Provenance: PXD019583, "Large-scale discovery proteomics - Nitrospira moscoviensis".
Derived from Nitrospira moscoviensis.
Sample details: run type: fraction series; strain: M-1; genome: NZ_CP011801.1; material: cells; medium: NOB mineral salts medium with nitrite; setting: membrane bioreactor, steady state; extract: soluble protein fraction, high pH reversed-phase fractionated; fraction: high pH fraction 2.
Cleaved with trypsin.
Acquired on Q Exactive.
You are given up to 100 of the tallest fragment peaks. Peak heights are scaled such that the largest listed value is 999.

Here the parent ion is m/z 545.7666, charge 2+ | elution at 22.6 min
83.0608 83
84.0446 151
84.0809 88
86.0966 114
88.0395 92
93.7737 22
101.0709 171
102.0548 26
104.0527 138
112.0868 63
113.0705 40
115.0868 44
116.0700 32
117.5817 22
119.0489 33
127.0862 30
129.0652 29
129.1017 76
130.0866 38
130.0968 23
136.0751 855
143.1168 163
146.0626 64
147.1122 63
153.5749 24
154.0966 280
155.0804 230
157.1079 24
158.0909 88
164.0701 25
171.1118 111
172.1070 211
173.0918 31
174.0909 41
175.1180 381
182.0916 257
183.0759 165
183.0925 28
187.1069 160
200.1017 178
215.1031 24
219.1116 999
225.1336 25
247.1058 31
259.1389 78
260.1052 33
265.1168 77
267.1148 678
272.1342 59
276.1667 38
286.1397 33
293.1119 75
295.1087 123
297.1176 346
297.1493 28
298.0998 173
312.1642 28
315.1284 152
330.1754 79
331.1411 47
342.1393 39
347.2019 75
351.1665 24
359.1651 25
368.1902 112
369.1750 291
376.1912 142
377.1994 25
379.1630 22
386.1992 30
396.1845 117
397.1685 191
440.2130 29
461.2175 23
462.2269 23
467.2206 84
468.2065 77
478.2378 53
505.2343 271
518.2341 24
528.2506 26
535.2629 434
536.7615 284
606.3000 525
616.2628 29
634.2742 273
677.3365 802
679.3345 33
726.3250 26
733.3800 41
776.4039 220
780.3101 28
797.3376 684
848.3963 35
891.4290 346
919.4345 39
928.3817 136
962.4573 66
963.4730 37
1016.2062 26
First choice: QADVAAGMATR
Match confidence: confident
Calculated mass: 1089.5237 Da
Explained intensity: 51%
Bonds covered: 9 of 10
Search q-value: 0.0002
From protein: Lipoprotein (NITMOv2_1444, A0A0K2GA76)
Location: 134-144
Measured neutral mass: 1089.519 Da
Residues the ladder does not order: Q1-A2
Fragment annotation: 175.1180 is y1+, 276.1667 is y2+, 347.2019 is y3+, 478.2378 is y4+, 535.2629 is y5+, 606.3000 is y6+, 677.3365 is y7+, 776.4039 is y8+, 891.4290 is y9+, 200.1017 is b2+, 315.1284 is b3+, 157.1079 is y1-H2O+, 158.0909 is y1-NH3+, 259.1389 is y2-NH3+, 330.1754 is y3-NH3+, 461.2175 is y4-NH3+, 518.2341 is y5-NH3+, 182.0916 is b2-H2O+, 183.0759 is b2-NH3+, 297.1176 is b3-H2O+, 298.0998 is b3-NH3+, 396.1845 is b4-H2O+, 397.1685 is b4-NH3+, 467.2206 is b5-H2O+, 468.2065 is b5-NH3+, 726.3250 is b8-H2O+, 101.0709 is a1+, 172.1070 is a2+, 536.7615 is precursor-H2O++, 129.0652 is AG internal, 143.1168 is VA-CO internal, 155.0804 is AT-H2O internal, 171.1118 is VA internal, 173.0918 is AT internal, 187.1069 is DV-CO internal, 215.1031 is DV internal, 260.1052 is AGM internal, 286.1397 is ADV internal, 331.1411 is AAGM internal, 84.0446 is Imm-Q-NH3, 88.0395 is Imm-D, 104.0527 is Imm-M, 112.0868 is Imm-R-NH3, 183.0925 is b2-H2O+ isotope
Probable second peptide in the scan: YMYEESNR/2 at m/z 546.22, with 295.1087 is b2+, 376.1912 is y3+, 505.2343 is y4+, 634.2742 is y5+, 797.3376 is y6+, 928.3817 is y7+